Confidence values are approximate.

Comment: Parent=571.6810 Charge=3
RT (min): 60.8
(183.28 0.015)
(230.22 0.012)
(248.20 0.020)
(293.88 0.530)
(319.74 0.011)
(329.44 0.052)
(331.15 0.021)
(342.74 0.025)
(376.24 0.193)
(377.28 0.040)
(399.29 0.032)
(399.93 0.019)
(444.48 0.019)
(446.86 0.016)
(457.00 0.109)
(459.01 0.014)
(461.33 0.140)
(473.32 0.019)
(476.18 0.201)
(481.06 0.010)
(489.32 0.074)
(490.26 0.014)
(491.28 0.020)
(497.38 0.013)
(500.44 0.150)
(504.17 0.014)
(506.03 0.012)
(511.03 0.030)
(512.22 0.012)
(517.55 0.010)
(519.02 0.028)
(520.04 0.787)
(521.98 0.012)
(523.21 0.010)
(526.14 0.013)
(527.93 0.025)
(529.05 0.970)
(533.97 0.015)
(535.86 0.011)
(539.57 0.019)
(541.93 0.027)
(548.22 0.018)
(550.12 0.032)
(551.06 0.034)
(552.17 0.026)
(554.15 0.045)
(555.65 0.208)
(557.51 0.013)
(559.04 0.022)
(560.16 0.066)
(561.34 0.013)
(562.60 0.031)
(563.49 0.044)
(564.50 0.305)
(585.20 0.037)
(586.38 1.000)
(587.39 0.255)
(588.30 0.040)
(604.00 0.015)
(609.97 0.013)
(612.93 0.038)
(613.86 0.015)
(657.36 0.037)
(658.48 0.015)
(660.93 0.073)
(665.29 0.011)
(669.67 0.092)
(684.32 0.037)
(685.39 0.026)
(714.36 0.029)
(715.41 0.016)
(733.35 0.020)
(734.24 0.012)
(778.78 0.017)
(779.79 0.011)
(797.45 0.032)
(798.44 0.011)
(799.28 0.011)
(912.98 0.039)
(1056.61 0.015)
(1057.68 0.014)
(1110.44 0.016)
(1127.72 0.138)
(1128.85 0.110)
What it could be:
1. [TMT6plex]-GQK[Acetyl]VLDSGAPIK[TMT6plex] | very high, 99%
Modifications: a TMT 6/10/11-plex tag on the N-terminus, acetylation on K3 and a TMT 6/10/11-plex tag on K12
Elemental formula: C71[13C]8H135N17[15N]2O22
Calculated mass: 1712.0238 Da
Mass error: -1.5 ppm
Cleavages seen: 9 of 11
Protein match: ATP synthase F(1) complex subunit beta, mitochondrial (ATP5F1B, P06576)
Location: 122-133
Measured neutral mass: 1712.021 Da
Residues the ladder does not order: G1-K3
Peak identities: y3 586.38, b8++ 529.05, b8-H2O++ 520.04, b9++ 564.50, y3 13C 587.39, y1 376.24, b7++ 500.44, b9 1127.72, b6++ 457.00, b11++ 669.67, y2 489.32, y4++ 329.44, y1 13C 377.28, b10++ 612.93, b4 684.32, b3 585.20, y4 657.36, b5++ 399.29, b5 797.45, b4++ 342.74, y4 13C 658.48, y2 13C 490.26, b5 13C 798.44

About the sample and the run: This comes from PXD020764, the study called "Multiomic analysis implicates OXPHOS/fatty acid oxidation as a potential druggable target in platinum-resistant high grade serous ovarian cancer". The biological source of the sample is Homo sapiens. The peptides result from digestion with trypsin. Instrument = Orbitrap Fusion; fragmentation = CID. MS2 resolution: low (0.5 m/z tolerance).